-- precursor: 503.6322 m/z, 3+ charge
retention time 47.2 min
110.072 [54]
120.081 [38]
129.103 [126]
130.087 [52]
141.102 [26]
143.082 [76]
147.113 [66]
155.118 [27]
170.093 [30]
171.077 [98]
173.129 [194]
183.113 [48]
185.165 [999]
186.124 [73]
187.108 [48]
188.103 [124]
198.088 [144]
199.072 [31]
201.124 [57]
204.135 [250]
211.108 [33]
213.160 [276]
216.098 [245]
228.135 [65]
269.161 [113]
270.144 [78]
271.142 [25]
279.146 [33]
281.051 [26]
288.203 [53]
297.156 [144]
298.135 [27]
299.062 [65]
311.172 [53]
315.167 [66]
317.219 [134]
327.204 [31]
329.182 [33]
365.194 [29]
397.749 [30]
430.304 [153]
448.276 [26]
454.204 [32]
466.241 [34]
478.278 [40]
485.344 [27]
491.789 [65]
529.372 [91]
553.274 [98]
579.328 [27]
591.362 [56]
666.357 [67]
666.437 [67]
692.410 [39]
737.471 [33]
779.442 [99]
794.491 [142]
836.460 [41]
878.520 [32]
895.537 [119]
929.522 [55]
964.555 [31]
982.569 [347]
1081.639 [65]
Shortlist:
1. VLNTVSTGAHVLLGK [confident, 99%]
Modified residues: none
Calculated mass: 1507.8722 Da
Precursor mass error: +1.7 ppm
Intensity explained: 76%
Backbone bonds with an ion: 13 of 14
From protein: Glucokinase regulatory protein (GCKR, Q14397)
Species: Homo sapiens
Residues the ladder does not order: V1-L2
Annotation:
185.165 → a2
982.569 → y10
213.160 → b2
204.135 → y2
216.098 → int(NT)
173.129 → int(TV-CO)
430.304 → y4
198.088 → int(NT-H2O)
297.156 → int(NTV-H2O)
794.491 → y8
317.219 → y3
129.103 → y1-H2O
188.103 → int(NT-CO)
895.537 → y9
529.372 → y5
186.124 → y2-H2O
666.437 → y6
147.113 → y1
315.167 → int(NTV)
491.789 → y10 2+
228.135 → int(LN)
1081.639 → y11
201.124 → int(TV)
110.072 → immonium H
311.172 → int(LNT-H2O)
130.087 → y1-NH3
183.113 → int(TV-H2O)
187.108 → y2-NH3
329.182 → int(LNT)
737.471 → y7
878.520 → y9-NH3
964.555 → y10-H2O
327.204 → b3
397.749 → y8 2+
365.194 → int(GAHV)
448.276 → y9 2+

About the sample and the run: Sample: Homo sapiens. Fragmentation = HCD.